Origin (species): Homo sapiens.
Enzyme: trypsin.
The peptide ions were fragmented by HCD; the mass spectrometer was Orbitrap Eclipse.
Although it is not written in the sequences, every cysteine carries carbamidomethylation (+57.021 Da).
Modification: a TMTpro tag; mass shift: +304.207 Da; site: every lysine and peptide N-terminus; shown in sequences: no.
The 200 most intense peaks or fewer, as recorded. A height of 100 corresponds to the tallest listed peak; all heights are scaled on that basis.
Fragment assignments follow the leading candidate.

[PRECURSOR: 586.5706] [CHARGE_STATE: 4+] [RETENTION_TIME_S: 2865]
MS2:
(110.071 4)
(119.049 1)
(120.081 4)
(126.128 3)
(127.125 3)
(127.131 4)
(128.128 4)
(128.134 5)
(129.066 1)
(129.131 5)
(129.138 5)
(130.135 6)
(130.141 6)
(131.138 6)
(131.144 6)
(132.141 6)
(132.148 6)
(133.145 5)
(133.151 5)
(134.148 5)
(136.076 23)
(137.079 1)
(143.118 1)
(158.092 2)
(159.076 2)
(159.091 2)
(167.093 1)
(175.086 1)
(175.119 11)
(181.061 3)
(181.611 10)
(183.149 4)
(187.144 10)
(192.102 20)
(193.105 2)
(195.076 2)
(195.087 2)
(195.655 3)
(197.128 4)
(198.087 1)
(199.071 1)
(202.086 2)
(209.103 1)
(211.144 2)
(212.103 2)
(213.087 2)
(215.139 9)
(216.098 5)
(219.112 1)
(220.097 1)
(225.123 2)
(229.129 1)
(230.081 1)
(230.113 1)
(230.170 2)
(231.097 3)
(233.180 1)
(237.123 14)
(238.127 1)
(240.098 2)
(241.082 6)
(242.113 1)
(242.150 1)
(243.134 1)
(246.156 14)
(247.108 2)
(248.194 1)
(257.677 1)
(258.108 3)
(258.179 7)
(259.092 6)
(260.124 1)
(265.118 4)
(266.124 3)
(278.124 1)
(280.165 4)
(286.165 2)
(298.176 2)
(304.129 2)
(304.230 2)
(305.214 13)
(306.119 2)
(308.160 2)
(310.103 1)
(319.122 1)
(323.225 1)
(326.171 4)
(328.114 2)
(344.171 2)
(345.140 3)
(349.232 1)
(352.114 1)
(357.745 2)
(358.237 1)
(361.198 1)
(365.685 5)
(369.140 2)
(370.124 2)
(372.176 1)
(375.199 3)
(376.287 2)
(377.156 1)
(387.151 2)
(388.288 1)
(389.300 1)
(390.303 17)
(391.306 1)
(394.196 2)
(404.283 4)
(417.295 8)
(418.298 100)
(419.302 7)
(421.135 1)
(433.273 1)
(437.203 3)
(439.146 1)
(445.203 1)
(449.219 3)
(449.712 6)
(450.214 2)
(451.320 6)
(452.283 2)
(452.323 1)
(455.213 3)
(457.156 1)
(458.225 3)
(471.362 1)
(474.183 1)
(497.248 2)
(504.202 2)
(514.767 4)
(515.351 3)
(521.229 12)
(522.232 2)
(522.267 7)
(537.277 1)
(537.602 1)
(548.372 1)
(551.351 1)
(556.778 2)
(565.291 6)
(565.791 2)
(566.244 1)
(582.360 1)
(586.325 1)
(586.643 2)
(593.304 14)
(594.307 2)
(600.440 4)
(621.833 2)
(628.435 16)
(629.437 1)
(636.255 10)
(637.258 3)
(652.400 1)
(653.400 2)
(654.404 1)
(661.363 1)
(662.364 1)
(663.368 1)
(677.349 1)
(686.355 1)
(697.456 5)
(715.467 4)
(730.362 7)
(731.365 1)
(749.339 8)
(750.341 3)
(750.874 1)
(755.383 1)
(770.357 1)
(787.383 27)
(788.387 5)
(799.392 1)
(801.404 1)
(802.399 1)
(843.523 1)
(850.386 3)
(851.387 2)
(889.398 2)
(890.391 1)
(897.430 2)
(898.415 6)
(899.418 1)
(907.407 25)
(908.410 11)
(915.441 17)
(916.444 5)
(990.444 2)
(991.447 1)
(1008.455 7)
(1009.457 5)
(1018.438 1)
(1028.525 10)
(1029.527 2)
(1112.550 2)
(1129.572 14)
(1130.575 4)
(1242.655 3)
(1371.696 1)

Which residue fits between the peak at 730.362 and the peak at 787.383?
The peaks are 57.021 apart, matching glycine (G) with residue mass 57.021.

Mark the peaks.
175.12: y1 +R; 246.16: y2 +A; 375.20: y3 +E; 522.27: y4 +F; 593.30: y5 +A; 730.36: y6 +H; 365.69: y6 2+; 787.38: y7 +G; 394.20: y7 2+; 915.44: y8 +Q; 458.23: y8 2+; 1028.53: y9 +L; 514.77: y9 2+; 1129.57: y10 +T; 565.29: y10 2+; 1242.66: y11 +I; 621.83: y11 2+; 1371.70: y12 +E; 686.36: y12 2+; 750.87: y13 2+ +E; 418.30: b1 +I; 515.35: b2 +P; 628.44: b3 +L; 715.47: b4 +S; 843.52: b5 +Q; 158.09: y1-NH3; 229.13: y2-NH3; 770.36: y7-NH3; 897.43: y8-H2O; 898.42: y8-NH3; 449.22: y8-H2O 2+; 449.71: y8-NH3 2+; 1112.55: y10-NH3; 556.78: y10-NH3 2+; 677.35: y12-H2O 2+; 697.46: b4-H2O; 390.30: a1; 600.44: a3; 167.09: int(GH-CO); 183.15: int(PL-CO); 187.14: int(IT-CO); 195.09: int(GH); 197.13: int(IT-H2O); 198.09: int(SQ-H2O); 209.10: int(HA); 211.14: int(PL); 215.14: int(IT); 216.10: int(SQ); 219.11: int(AF); 225.12: int(EI-H2O); 230.11: int(QE-CO); 231.10: int(EE-CO); 240.10: int(QE-H2O); 241.08: int(EE-H2O); 242.15: int(LQ); 243.13: int(EI); 258.11: int(QE); 259.09: int(EE); 266.12: int(GHA); 280.17: int(PLS-H2O); 298.18: int(PLS); 345.14: int(SQE); 369.14: int(QEE-H2O); 372.18: int(EEI); 387.15: int(QEE); 474.18: int(SQEE); 110.07: imm H; 120.08: imm F; 305.21: whole tag; 126.13: tag reporter; 127.13: tag reporter; 127.13: tag reporter; 128.13: tag reporter; 128.13: tag reporter; 129.13: tag reporter; 129.14: tag reporter; 130.14: tag reporter; 130.14: tag reporter; 131.14: tag reporter; 131.14: tag reporter; 132.14: tag reporter; 132.15: tag reporter; 133.15: tag reporter; 133.15: tag reporter; 134.15: tag reporter; 391.31: a1 isotope; 419.30: b1 isotope; 450.21: y8-NH3 2+ isotope; 565.79: y10 2+ isotope; 594.31: y5 isotope; 629.44: b3 isotope; 731.37: y6 isotope; 788.39: y7 isotope; 899.42: y8-NH3 isotope; 916.44: y8 isotope; 1029.53: y9 isotope; 1130.58: y10 isotope

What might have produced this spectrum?
IPLSQEEITLQGHAFEAR
Estimated probability: 99%

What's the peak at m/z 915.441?
The peak at m/z 915.441 is assigned to y8, which represents the last 8 residues (QGHAFEAR), charge 1+.